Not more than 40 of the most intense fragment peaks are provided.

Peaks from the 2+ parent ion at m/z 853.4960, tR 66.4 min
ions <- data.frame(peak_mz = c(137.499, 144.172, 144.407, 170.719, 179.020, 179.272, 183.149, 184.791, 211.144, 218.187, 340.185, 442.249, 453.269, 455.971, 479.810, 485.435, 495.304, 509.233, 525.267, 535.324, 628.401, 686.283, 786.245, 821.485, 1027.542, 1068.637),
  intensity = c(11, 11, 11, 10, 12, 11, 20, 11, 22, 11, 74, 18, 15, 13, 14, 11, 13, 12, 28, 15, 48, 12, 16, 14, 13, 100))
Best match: GQPLEIPGASKPGIITK (possible, 60%)
Measured neutral mass: 1704.977 Da
Assigned peaks: 340.185 int. PLE | 453.269 int. PLEI | 525.267 b5 | 628.401 y6 | 1068.637 y11

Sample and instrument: The sample was sourced from Sparus aurata. Sample details: material: liver; trial: net handling; time: 45 days. Proteins were cut into peptides with trypsin. The peptides were measured on Q Exactive.